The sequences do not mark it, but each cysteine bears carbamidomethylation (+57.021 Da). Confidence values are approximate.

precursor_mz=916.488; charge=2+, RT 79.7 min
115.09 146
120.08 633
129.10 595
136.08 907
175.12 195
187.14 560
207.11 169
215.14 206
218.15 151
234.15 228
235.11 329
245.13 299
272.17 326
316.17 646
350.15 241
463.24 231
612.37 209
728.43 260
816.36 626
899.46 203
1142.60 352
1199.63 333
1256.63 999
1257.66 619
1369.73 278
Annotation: imm. F = 120.08, y1-H2O = 129.10, y2 = 234.15, b2 = 245.13, b3 = 316.17, MAF internal = 350.15, b4 = 463.24, y8 = 728.43, y12 = 1142.60, y13 = 1199.63, y14 = 1256.63, y15 = 1369.73
Plausible peptides:
#1 IMAFLGGPSTEGPGAIVSK (high)
Chemical formula: C82H134N20O25S; Calculated mass: 1830.9550 Da; Protein's organism: Solanum lycopersicum; Residues whose order the peaks leave open: I1-M2, P8-E11, G12-V17, S18-K19

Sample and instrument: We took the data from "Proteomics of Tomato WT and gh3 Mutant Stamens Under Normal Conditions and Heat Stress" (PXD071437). Sample organism: Solanum lycopersicum. The sample was digested using trypsin. Measurements were performed with Q Exactive as the instrument.